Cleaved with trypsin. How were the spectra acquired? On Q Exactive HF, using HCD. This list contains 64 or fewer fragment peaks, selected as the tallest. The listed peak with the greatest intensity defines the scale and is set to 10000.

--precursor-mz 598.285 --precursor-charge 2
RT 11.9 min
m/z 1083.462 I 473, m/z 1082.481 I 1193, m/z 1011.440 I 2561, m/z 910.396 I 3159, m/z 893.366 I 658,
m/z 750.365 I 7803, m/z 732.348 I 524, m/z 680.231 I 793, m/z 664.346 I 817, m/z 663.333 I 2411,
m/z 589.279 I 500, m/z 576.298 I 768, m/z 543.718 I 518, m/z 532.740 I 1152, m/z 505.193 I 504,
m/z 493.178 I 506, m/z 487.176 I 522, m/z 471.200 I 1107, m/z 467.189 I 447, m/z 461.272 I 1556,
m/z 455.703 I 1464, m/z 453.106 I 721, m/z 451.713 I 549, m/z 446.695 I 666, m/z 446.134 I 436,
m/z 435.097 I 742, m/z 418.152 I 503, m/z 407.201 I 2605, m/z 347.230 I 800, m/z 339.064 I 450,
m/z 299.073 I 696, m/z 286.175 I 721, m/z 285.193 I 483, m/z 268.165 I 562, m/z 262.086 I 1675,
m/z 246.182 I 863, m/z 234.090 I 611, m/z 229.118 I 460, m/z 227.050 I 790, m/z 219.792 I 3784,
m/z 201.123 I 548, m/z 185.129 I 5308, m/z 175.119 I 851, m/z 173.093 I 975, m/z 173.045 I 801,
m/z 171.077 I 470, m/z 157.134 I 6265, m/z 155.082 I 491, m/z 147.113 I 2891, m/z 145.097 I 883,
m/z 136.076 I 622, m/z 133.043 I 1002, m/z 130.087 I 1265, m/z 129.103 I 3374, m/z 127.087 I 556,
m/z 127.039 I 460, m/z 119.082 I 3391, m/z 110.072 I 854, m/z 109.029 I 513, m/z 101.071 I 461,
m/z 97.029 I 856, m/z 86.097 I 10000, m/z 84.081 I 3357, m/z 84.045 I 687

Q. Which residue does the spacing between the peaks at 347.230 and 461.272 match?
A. Delta = 114.042; match: asparagine (N) (residue mass 114.043).

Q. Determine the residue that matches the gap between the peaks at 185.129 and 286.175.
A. gap=101.046; residue=threonine (T); residue mass=101.048

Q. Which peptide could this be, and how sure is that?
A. LATC[Carbamidomethyl]SSDNTVK 99%

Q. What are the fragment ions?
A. 84.081 imm. K-17; 86.097 imm. L/I; 129.103 y1-18; 130.087 y1-17; 133.043 imm. C(cam); 145.097 internal-AT-28; 147.113 y1; 155.082 internal-AT-18; 157.134 a2; 173.093 internal-AT; 185.129 b2; 201.123 internal-TV; 234.090 internal-TC[Carbamidomethyl]-28; 246.182 y2; 262.086 internal-TC[Carbamidomethyl]; 268.165 b3-18; 286.175 b3; 347.230 y3; 446.695 y8-18^2; 455.703 y8^2; 461.272 y4; 532.740 y10-18^2; 576.298 y5; 589.279 parent-18^2; 663.333 y6; 732.348 y7-18; 750.365 y7; 893.366 y8-17; 910.396 y8; 1011.440 y9; 1082.481 y10

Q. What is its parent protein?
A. Protein transport protein SEC13 (PF3D7_1230700, Q8I5B3), residues 27 to 37.

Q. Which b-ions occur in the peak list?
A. b2 and b3.

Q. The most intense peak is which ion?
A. Peak at m/z 86.097, assigned imm. L/I: the immonium ion of leucine or isoleucine.